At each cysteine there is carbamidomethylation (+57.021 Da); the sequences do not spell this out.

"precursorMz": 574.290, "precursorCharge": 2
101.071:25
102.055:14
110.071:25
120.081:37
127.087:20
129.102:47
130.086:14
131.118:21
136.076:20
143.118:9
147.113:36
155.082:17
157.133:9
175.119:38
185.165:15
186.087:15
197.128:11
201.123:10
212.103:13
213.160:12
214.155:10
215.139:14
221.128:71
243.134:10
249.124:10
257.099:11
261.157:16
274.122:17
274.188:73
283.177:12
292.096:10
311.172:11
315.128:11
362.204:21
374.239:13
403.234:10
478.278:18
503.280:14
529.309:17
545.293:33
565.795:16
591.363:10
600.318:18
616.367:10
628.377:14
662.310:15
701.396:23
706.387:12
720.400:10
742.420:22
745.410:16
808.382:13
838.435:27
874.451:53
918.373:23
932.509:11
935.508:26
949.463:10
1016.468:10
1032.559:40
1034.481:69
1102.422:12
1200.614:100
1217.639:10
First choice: ICEEIELNK
Chance of being right: 90%
Mods: only the fixed ones
Molecular formula: C48H82N12O18S
Theoretical neutral mass: 1146.5591 Da
Backbone bonds with an ion: 8 of 8
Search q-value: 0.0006
Precursor neutral mass: 1146.565 Da
Marked peaks: 102.055 (Imm-E) | 129.102 (y1-H2O) | 130.086 (y1-NH3) | 147.113 (y1) | 261.157 (y2) | 274.122 (b2) | 374.239 (y3) | 503.280 (y4) | 616.367 (y5) | 745.410 (y6) | 874.451 (y7) | 1016.468 (y8-H2O) | 1034.481 (y8)

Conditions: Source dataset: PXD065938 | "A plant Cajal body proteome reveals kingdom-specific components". Source organism: Nicotiana benthamiana. Sample details: material: leaf nuclear fractions and isolated Cajal bodies; extract: fluorescence-activated sorted nuclei and particles, crosslink reversed; method: label-free, Orbitrap Exploris 480, top20 HCD; pooled peak list. Protease: trypsin. Where isotope peaks gave a fragment's charge, it was converted to its singly charged m/z.